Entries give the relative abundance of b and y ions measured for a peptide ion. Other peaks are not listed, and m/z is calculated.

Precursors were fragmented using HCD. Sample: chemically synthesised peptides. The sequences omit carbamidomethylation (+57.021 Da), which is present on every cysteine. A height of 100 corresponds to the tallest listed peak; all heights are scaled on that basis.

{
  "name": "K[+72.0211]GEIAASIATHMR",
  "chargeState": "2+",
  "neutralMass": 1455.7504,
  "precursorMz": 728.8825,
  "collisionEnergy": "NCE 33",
  "mz": [175.119, 258.145, 306.159, 387.187, 443.218, 500.271, 544.266, 571.309, 615.303, 728.387, 815.419, 886.456, 957.493, 1070.578, 1199.620, 1256.642],
  "intensity": [14, 35, 4, 94, 7, 10, 11, 4, 22, 18, 44, 69, 100, 34, 14, 24],
  "ann": ["y1", "b2", "y2", "b3", "y3", "b4", "y4", "b5", "y5", "y6", "y7", "y8", "y9", "y10", "y11", "y12"]
}

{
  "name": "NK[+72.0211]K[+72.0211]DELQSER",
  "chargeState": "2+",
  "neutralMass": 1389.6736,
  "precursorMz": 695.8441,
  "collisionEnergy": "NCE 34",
  "mz": [175.119, 304.162, 315.166, 391.194, 500.751, 515.282, 519.252, 632.336, 761.379, 876.406, 1076.522, 1087.527],
  "intensity": [40, 6, 58, 24, 5, 14, 24, 20, 34, 81, 100, 15],
  "ann": ["y1", "y2", "b2", "y3", "b7++", "b3", "y4", "y5", "y6", "y7", "y8", "b8"]
}

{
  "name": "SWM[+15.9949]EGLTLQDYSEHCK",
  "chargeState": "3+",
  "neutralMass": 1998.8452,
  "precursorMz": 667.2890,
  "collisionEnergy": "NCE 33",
  "mz": [147.113, 274.119, 421.154, 607.218, 640.782, 720.302, 725.835, 821.350, 1450.663],
  "intensity": [8, 100, 4, 2, 1, 3, 3, 3, 2],
  "ann": ["y1", "b2", "b3", "b5", "y10++", "b6", "y12++", "b7", "y12"]
}

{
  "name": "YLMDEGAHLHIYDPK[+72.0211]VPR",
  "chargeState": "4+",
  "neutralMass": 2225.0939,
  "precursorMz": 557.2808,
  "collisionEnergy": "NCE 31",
  "mz": [136.589, 175.119, 186.124, 191.124, 272.172, 277.155, 286.182, 334.708, 371.240, 408.195, 506.612, 523.222, 530.295, 571.356, 584.266, 598.825, 606.976, 640.808, 650.656, 655.367, 668.409, 688.351, 722.340, 723.896, 779.853, 783.436, 787.926, 852.447, 909.960, 917.382, 946.499, 975.481, 1030.466, 1059.583, 1167.525, 1196.642, 1309.726, 1443.673, 1558.699],
  "intensity": [3, 32, 15, 1, 48, 34, 4, 76, 35, 8, 5, 1, 8, 17, 5, 2, 3, 9, 17, 10, 100, 1, 3, 2, 13, 12, 7, 22, 47, 1, 14, 2, 2, 9, 3, 11, 1, 3, 1],
  "ann": ["y2++", "y1", "y3++", "y4+++", "y2", "b2", "y4++", "y5++", "y3", "b3", "y12+++", "b4", "y8++", "y4", "b10++", "y9++", "y15+++", "b11++", "y16+++", "y10++", "y5", "y17+++", "b12++", "y11++", "b13++", "y6", "y13++", "y14++", "y15++", "b8", "y7", "y16++", "b9", "y8", "b10", "y9", "y10", "b12", "b13"]
}

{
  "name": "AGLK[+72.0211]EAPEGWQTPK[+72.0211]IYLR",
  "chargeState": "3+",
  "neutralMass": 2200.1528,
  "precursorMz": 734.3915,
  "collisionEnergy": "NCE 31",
  "mz": [129.066, 175.119, 242.150, 282.679, 288.203, 321.676, 370.203, 382.737, 431.263, 442.266, 451.266, 463.235, 481.787, 556.275, 564.350, 571.309, 642.346, 670.828, 739.398, 764.466, 780.414, 861.519, 868.441, 880.454, 925.463, 962.567, 1090.625, 1111.542, 1239.600, 1333.726, 1340.648],
  "intensity": [4, 37, 15, 1, 8, 2, 8, 1, 51, 28, 30, 3, 7, 1, 15, 12, 23, 3, 3, 3, 2, 100, 2, 1, 23, 36, 15, 4, 1, 3, 1],
  "ann": ["b2", "y1", "b3", "y4++", "y2", "b6++", "b7++", "y5++", "y6++", "b4", "y3", "b9++", "y7++", "b10++", "y4", "b5", "b6", "b12++", "b7", "y5", "y12++", "y6", "b8", "y14++", "b9", "y7", "y8", "b10", "b11", "y10", "b12"]
}

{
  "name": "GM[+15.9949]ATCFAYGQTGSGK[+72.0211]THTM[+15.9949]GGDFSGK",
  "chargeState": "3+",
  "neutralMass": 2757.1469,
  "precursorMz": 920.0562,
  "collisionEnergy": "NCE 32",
  "mz": [147.113, 204.134, 205.064, 276.101, 291.166, 438.235, 553.262, 610.283, 667.305, 684.248, 749.336, 755.285, 814.340, 828.370, 892.399, 915.388, 920.910, 975.370, 1002.442, 1037.960, 1052.447, 1111.495, 1153.494, 1353.610, 1410.632, 1554.685, 1655.733],
  "intensity": [15, 18, 98, 46, 42, 31, 5, 6, 24, 14, 20, 3, 2, 18, 7, 16, 100, 5, 75, 53, 26, 5, 21, 7, 2, 7, 4],
  "ann": ["y1", "y2", "b2", "b3", "y3", "y4", "y5", "y6", "y7", "b6", "y14++", "b7", "y8", "y16++", "y17++", "y9", "y18++", "b9", "y19++", "y20++", "y10", "y21++", "y11", "y12", "y13", "y15", "y16"]
}

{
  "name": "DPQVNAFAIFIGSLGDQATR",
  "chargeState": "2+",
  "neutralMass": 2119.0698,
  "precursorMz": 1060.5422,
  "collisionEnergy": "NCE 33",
  "mz": [175.119, 213.087, 276.167, 341.146, 347.204, 440.214, 475.262, 554.257, 625.294, 647.311, 760.395, 772.362, 843.400, 847.427, 890.473, 904.448, 956.484, 1017.532, 1164.601, 1277.685, 1348.722, 1495.790, 1566.828, 1680.870, 1779.939],
  "intensity": [24, 12, 6, 66, 7, 30, 66, 11, 30, 20, 9, 14, 15, 17, 3, 75, 10, 47, 100, 56, 67, 53, 27, 48, 12],
  "ann": ["y1", "b2", "y2", "b3", "y3", "b4", "y4", "b5", "b6", "y6", "y7", "b7", "b8", "y8", "y17++", "y9", "b9", "y10", "y11", "y12", "y13", "y14", "y15", "y16", "y17"]
}

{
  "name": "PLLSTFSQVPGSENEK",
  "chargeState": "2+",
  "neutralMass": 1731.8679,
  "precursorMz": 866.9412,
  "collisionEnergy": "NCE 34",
  "mz": [147.113, 211.144, 276.155, 324.228, 390.198, 411.260, 512.308, 519.241, 606.273, 659.376, 663.294, 760.347, 859.416, 874.467, 973.535, 987.474, 1074.506, 1221.575, 1322.622, 1409.654, 1522.738],
  "intensity": [3, 42, 2, 13, 7, 6, 2, 2, 4, 2, 5, 100, 11, 4, 3, 2, 13, 7, 4, 8, 4],
  "ann": ["y1", "b2", "y2", "b3", "y3", "b4", "b5", "y4", "y5", "b6", "y6", "y7", "y8", "b8", "b9", "y9", "y10", "y11", "y12", "y13", "y14"]
}

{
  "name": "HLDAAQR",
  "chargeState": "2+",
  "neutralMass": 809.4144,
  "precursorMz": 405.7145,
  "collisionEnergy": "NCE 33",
  "mz": [175.119, 251.150, 280.643, 337.185, 374.215, 445.252, 560.279, 673.363],
  "intensity": [56, 5, 1, 39, 6, 1, 11, 100],
  "ann": ["y1", "b2", "y5++", "y6++", "y3", "y4", "y5", "y6"]
}

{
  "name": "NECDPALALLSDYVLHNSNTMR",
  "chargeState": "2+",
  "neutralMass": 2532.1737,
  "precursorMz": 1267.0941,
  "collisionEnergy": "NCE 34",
  "mz": [175.119, 244.093, 306.159, 404.123, 519.150, 521.250, 608.282, 616.203, 687.240, 722.325, 800.324, 831.917, 859.384, 871.361, 923.978, 972.468, 984.445, 1008.023, 1071.536, 1234.600, 1349.627, 1436.659, 1549.743, 1662.827, 1733.864, 1846.948],
  "intensity": [20, 37, 8, 18, 39, 7, 16, 6, 23, 45, 25, 5, 73, 24, 7, 64, 16, 21, 28, 58, 29, 100, 70, 56, 55, 10],
  "ann": ["y1", "b2", "y2", "b3", "b4", "y4", "y5", "b5", "b6", "y6", "b7", "y14++", "y7", "b8", "y16++", "y8", "b9", "y18++", "y9", "y10", "y11", "y12", "y13", "y14", "y15", "y16"]
}

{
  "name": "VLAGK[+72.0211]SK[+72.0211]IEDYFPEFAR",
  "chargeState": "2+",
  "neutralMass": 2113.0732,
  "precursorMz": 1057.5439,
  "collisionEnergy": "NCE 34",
  "mz": [175.119, 213.160, 246.156, 341.218, 393.224, 522.267, 541.334, 619.320, 628.366, 766.388, 929.452, 1044.479, 1173.521, 1286.605, 1486.721, 1573.753, 1830.891, 1901.928],
  "intensity": [34, 27, 12, 10, 30, 8, 9, 79, 13, 34, 100, 45, 98, 84, 31, 81, 11, 18],
  "ann": ["y1", "b2", "y2", "b4", "y3", "y4", "b5", "y5", "b6", "y6", "y7", "y8", "y9", "y10", "y11", "y12", "y14", "y15"]
}

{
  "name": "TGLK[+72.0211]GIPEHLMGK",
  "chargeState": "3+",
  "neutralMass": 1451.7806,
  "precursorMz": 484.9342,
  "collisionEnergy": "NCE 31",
  "mz": [147.113, 159.076, 204.134, 272.160, 293.163, 335.175, 406.210, 448.259, 462.752, 472.277, 503.272, 529.298, 585.318, 591.321, 625.334, 642.382, 647.863, 714.360, 811.413, 1181.635],
  "intensity": [81, 80, 19, 25, 12, 14, 100, 15, 11, 9, 2, 11, 24, 15, 3, 4, 6, 6, 66, 3],
  "ann": ["y1", "b2", "y2", "b3", "y5++", "y3", "y7++", "y4", "y8++", "b4", "b9++", "b5", "y5", "y10++", "b11++", "b6", "y11++", "y6", "y7", "y10"]
}

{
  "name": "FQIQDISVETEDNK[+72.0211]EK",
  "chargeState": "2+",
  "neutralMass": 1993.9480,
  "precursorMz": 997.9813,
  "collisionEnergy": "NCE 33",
  "mz": [147.113, 276.134, 276.155, 389.218, 476.271, 590.314, 632.304, 705.341, 834.384, 935.432, 1064.474, 1163.543, 1250.575, 1363.659, 1478.686, 1606.744, 1719.807, 1719.828],
  "intensity": [4, 100, 5, 23, 9, 16, 11, 14, 11, 23, 20, 14, 53, 12, 21, 9, 4, 4],
  "ann": ["y1", "b2", "y2", "b3", "y3", "y4", "b5", "y5", "y6", "y7", "y8", "y9", "y10", "y11", "y12", "y13", "b14", "y14"]
}